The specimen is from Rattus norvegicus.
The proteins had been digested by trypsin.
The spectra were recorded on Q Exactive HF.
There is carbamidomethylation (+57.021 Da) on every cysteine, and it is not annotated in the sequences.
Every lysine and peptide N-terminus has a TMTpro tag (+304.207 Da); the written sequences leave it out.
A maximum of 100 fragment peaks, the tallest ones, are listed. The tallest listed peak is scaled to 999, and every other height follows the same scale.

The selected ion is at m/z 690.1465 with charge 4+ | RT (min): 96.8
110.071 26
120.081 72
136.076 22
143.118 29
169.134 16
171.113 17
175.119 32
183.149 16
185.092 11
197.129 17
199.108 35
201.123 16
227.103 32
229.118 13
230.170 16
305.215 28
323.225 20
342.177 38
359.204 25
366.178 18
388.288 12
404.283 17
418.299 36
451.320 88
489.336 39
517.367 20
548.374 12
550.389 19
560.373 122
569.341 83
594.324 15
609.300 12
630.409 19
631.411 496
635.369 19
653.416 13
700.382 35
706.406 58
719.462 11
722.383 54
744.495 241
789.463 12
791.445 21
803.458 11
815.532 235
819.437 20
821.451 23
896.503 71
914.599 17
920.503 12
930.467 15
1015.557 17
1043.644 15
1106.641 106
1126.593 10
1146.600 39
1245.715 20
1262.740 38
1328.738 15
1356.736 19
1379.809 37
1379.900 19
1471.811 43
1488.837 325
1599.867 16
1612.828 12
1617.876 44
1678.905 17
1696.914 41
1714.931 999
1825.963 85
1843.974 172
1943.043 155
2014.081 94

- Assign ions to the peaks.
  175.12,y1 +R
359.20,y3 +PS
569.34,y5 +PL
700.38,y6 +M
896.50,y8 +PV
1106.64,y10 +PI
1262.74,y11 +R
1488.84,y13 +PE
1617.88,y14 +E
1714.93,y15 +P
1843.97,y16 +E
1943.04,y17 +V
2014.08,y18 +A
418.30,b1 +L
489.34,b2 +A
560.37,b3 +A
631.41,b4 +A
744.50,b5 +L
815.53,b6 +A
914.60,b7 +V
1043.64,b8 +E
342.18,y3-NH3
1245.72,y11-NH3
1471.81,y13-NH3
1599.87,y14-H2O
1696.91,y15-H2O
1825.96,y16-H2O
143.12,AV-CO internal
169.13,PV-CO internal
171.11,AV internal
185.09,PS internal
197.13,PV internal
199.11,EP-CO internal
201.12,VE-CO internal
227.10,EP internal
229.12,VE internal
609.30,PEPER internal
305.22,cleaved tag

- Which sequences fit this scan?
  LAAALAVEPEPERPIPVMPLPSR [0.99]

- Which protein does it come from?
  Adenylyltransferase and sulfurtransferase MOCS3 (Mocs3, A0ABK0L1R3), residues 122 to 144.

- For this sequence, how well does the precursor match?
  The expected m/z is 690.1469, making the error -0.5 ppm.